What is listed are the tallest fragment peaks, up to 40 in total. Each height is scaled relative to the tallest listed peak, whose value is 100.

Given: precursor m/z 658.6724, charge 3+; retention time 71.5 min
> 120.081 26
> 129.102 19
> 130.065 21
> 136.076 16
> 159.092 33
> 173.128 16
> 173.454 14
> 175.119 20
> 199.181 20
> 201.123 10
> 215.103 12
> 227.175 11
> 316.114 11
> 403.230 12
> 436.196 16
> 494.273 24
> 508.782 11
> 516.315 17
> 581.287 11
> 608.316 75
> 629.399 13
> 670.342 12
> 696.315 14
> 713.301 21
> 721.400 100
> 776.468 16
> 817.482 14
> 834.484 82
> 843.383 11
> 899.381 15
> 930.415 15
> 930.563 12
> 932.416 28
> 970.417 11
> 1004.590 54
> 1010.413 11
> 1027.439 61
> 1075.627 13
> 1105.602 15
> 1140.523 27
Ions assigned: 721.400 (y6), 834.484 (y7), 608.316 (y5), 1027.439 (b9), 1004.590 (y9), 159.092 (imm. W), 1140.523 (b10), 120.081 (imm. F), 494.273 (y4), 713.301 (b6), 199.181 (internal II-CO), 175.119 (y1), 136.076 (imm. Y), 899.381 (b7), 1075.627 (y10), 1010.413 (b9-NH3), 970.417 (b8), 227.175 (internal II)
Match: FAHENNWAGIIINGYVR - 0.99
Mods: none
Formula: C91H132N26O24
Calculated monoisotopic mass: 1972.9908 Da
Error: +2.3 ppm
Explained intensity: 66%
Bonds covered: 9 of 16
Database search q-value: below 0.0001
Species: Sulfurospirillum multivorans
Precursor neutral mass: 1972.995 Da
Order not fixed by the main ion series: F1-N6, G14-V16

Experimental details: Species listed for the study: Sulfurospirillum multivorans and Sulfurospirillum cavolei NBRC 109482. Experimental condition: material: cells; extract: crude extract, short SDS gel cleanup. Proteins were cut into peptides with trypsin. Instrument: Orbitrap Fusion; fragmentation: HCD.